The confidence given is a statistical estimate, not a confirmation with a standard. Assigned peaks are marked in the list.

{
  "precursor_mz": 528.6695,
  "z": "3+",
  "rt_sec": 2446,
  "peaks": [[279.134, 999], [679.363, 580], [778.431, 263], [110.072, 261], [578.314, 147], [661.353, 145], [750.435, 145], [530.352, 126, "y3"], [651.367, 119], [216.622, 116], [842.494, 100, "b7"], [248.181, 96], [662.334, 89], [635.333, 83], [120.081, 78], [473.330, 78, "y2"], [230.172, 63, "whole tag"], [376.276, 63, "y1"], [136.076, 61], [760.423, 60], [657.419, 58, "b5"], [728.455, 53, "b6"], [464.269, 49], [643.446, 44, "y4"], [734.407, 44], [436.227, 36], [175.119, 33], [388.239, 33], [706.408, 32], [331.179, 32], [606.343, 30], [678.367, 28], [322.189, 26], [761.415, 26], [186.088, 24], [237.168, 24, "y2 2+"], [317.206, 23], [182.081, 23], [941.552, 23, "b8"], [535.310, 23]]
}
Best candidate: [+229.1629]-IVSGAANVIGPK[+229.1629]
Certainty: fairly high, 90%
Elemental formula: C66[13C]8H128N16[15N]2O19 | Calculated monoisotopic mass: 1582.9812 Da | Intensity explained: 15% | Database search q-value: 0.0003 | Protein: FAM3 metabolism regulating signaling molecule A (Fam3a, A0A0G2JYZ3) | Taxon: Rattus norvegicus | Neutral mass: 1582.987 Da | Order not shown by the fragments: I1-A5

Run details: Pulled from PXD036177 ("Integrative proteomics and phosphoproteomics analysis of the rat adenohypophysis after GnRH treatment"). The biological material was derived from Rattus norvegicus. Sample details: material: adenohypophysis; multiplexed conditions: negative control and GnRH (gonadorelin) treated. The peptides come from proteins digested with trypsin. For these measurements the instrument was Q Exactive HF and fragmentation was done by HCD.